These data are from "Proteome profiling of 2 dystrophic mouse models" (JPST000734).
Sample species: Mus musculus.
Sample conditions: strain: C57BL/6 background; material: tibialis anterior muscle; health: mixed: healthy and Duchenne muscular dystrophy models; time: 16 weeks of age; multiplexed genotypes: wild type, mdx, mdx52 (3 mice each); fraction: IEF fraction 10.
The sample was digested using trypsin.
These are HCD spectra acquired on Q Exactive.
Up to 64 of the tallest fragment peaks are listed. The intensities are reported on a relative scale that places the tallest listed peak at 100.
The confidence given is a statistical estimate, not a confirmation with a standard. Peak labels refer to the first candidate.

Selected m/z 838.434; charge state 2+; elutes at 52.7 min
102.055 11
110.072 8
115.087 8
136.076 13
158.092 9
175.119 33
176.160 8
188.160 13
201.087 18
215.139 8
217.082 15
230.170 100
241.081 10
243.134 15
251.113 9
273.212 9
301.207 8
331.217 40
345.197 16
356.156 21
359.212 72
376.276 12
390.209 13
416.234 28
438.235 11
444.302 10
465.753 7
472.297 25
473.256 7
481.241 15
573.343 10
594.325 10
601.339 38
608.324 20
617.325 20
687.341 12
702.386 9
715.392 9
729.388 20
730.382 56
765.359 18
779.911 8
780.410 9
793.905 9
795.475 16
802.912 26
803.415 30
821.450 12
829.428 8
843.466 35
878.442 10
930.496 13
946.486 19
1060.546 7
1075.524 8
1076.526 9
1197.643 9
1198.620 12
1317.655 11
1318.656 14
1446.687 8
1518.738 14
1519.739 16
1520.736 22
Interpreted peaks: imm E = 102.055 | y2-H2O = 201.087 | internal LE-CO = 215.139 | internal SE = 217.082 | intact tag = 230.170 | internal LE = 243.134 | a1 = 331.217 | b1 = 359.212 | a2 = 444.302 | b2 = 472.297 | a3 = 573.343 | b3 = 601.339 | b8^2 = 608.324 | y5 = 617.325 | a4 = 702.386 | b10^2 = 729.388 | b4 = 730.382 | b11^2 = 793.905 | precursor-H2O^2 = 829.428 | b5 = 843.466 | b6 = 930.496 | y8 = 946.486 | y9 = 1075.524 | y9 iso1 = 1076.526 | b8-NH3 = 1198.620 | y11 = 1317.655 | y11 iso1 = 1318.656
Candidate sequences:
1. [TMT6plex]-ELEELSERLEEA: 50%
2. [TMT6plex]-ELEEISERLEEA: 50%